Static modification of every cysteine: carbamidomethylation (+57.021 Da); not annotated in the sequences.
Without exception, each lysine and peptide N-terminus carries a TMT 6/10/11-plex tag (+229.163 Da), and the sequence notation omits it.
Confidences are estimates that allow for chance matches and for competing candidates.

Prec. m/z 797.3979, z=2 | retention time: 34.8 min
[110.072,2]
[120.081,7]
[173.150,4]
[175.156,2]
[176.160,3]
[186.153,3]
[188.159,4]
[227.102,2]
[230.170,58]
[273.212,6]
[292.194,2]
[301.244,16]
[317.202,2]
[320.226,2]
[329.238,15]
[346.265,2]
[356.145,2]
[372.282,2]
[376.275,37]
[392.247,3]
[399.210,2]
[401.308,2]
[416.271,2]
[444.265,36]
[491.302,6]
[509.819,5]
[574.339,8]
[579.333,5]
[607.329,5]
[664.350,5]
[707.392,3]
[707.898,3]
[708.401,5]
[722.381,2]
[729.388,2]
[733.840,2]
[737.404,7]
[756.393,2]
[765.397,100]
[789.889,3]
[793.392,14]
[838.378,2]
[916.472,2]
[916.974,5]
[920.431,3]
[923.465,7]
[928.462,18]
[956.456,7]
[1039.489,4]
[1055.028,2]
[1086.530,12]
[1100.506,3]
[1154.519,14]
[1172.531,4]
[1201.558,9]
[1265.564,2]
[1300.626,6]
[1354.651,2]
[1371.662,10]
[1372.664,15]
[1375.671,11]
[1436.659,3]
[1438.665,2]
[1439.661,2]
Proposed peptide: VDYGEYM(ox)DK
P(correct): 0.99
Runners-up: none
Chemical formula: C65[13C]8H110N12[15N]2O23S
Mass error: +0.9 ppm
Explained intensity: 72%
Backbone bonds with an ion: 8 of 8
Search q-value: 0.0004
From protein: Single-stranded DNA-binding protein, mitochondrial (Ssbp1, P28042)
Observed mass: 1592.781 Da
Assigned peaks:
  230.17 whole tag
  301.24 a1+
  329.24 b1+
  376.28 y1+
  416.27 a2+
  444.27 b2+
  491.30 y2+
  574.34 y3-CH4SO+
  579.33 a3+
  607.33 b3+
  664.35 b4+
  737.40 y4-CH4SO+
  765.40 a5+
  793.39 b5+
  923.47 y6-CH4SO+
  928.46 a6+
  956.46 b6+
  1039.49 b7-CH4SO+
  1086.53 y7-CH4SO+
  1154.52 b8-CH4SO+
  1201.56 y8-CH4SO+
  1265.56 y8+

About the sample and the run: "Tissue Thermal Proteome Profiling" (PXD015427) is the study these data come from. In terms of species, the sample is from Rattus norvegicus. Heated tissue or blood lysates processed with modified SP3, trypsin digestion, TMT10 labelling; shotgun LC-MS/MS on Q Exactive and Orbitrap Fusion Lumos. Enzyme used for proteolysis: trypsin. Precursor fragmentation: HCD.